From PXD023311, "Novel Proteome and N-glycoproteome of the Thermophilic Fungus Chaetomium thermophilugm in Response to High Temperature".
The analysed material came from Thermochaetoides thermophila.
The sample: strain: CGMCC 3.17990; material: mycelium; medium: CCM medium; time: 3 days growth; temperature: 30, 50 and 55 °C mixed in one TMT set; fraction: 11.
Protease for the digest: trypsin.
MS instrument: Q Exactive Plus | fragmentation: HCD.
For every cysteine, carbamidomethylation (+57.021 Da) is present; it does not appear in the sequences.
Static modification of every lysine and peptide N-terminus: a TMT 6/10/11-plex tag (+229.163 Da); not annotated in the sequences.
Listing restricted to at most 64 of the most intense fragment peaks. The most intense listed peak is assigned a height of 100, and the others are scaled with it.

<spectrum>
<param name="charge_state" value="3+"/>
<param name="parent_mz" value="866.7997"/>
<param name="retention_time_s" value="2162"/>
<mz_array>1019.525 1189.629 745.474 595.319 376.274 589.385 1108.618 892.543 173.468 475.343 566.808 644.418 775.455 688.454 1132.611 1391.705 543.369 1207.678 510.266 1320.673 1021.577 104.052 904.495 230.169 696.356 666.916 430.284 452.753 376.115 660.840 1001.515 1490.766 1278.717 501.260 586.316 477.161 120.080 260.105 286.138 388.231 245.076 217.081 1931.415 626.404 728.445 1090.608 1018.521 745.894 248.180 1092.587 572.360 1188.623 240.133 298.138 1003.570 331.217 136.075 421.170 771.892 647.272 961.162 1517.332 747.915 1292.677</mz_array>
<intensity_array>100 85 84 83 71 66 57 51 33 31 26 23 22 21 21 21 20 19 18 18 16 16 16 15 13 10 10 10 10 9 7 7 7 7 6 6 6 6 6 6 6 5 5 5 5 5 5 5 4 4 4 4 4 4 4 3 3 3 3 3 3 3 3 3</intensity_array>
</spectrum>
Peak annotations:
376.274  y1 +K
475.343  y2 +V
589.385  y3 +N
688.454  y4 +V
745.474  y5 +G
892.543  y6 +F
1021.577  y7 +E
1108.618  y8 +S
1207.678  y9 +V
1278.717  y10 +A
331.217  b1 +T
430.284  b2 +V
543.369  b3 +L
644.418  b4 +T
775.455  b5 +M
904.495  b6 +E
1019.525  b7 +D
1132.611  b8 +L
1189.629  b9 +G
1320.673  b10 +M
1391.705  b11 +A
1490.766  b12 +V
572.360  y3-NH3
728.445  y5-NH3
1003.570  y7-H2O
1090.608  y8-H2O
626.404  b4-H2O
1001.515  b7-H2O
1292.677  a10
217.081  internal SE
245.076  internal ED
260.105  internal GMA
286.138  internal DLG
376.115  internal MED
421.170  internal SEFG
477.161  internal TMED
104.052  imm. M
120.080  imm. F
230.169  tag ion
Candidate sequences: {"TVLTMEDLGMAVSEFGVNVK": 0.99}
Mods: only the fixed ones
Monoisotopic mass: 2597.3850 Da
Share of listed intensity explained: 76%
Cleavages seen: 19 of 19
Neutral mass: 2597.377 Da
Order not fixed by the main ion series: none